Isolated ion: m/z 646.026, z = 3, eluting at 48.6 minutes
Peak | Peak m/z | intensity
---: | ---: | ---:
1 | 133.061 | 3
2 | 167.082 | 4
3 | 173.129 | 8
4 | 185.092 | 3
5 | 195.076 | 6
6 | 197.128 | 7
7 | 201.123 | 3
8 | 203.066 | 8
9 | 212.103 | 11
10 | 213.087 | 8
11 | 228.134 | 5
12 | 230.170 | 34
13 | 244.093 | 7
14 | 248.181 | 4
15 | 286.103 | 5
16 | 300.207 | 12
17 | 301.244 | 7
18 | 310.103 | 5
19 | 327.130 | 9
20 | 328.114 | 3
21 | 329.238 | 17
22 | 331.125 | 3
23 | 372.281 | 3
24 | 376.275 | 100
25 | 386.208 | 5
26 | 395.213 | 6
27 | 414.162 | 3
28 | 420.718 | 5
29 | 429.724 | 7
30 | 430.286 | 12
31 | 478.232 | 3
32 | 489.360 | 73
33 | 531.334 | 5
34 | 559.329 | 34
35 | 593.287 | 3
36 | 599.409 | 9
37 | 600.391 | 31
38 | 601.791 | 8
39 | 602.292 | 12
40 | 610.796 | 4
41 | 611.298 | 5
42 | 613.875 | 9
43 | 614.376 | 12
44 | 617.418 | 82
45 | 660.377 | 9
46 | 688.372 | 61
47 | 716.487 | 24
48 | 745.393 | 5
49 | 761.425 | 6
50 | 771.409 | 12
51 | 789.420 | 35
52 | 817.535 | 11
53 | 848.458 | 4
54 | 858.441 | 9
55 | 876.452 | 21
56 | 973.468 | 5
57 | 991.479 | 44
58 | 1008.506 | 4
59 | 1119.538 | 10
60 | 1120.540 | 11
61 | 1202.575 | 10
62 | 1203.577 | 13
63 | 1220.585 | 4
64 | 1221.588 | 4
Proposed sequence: [TMT6plex]-VTEETSDQTVQLK[TMT6plex] (confidence 0.99)
Mods: a TMT 6/10/11-plex tag on the N-terminus and a TMT 6/10/11-plex tag on K13 | Molecular formula: C77[13C]8H144N18[15N]2O30 | Explained intensity: 81% | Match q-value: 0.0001 | Precursor neutral mass: 1935.056 Da | Residues whose order the peaks leave open: none
Labelled peaks: y1 = 376.275; y2 = 489.360; y3 = 617.418; y4 = 716.487; y5 = 817.535; b1 = 329.238; b2 = 430.286; b3 = 559.329; b4 = 688.372; b5 = 789.420; b6 = 876.452; b7 = 991.479; b8 = 1119.538; b9 = 1220.585; y3-18 = 599.409; y3-17 = 600.391; b5-18 = 771.409; b6-18 = 858.441; b7-18 = 973.468; b9-18 = 1202.575; a1 = 301.244; a3 = 531.334; a4 = 660.377; a5 = 761.425; a6 = 848.458; internal-TV-28 = 173.129; internal-TV = 201.123; internal-SD = 203.066; internal-VQ = 228.134; internal-DQ = 244.093; internal-SDQ = 331.125; whole tag = 230.170; b8 isotope = 1120.540; b9-18 isotope = 1203.577; b9 isotope = 1221.588

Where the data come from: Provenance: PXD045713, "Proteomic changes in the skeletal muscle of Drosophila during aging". This sample is of Drosophila melanogaster origin. Experimental condition: run type: fraction series; strain: w1118; material: thorax (skeletal muscle), male; mixed conditions: age 1 week and 8 weeks; fraction: 6. The digest was prepared with trypsin. The peptide ions were fragmented by HCD; the mass spectrometer was Orbitrap Fusion.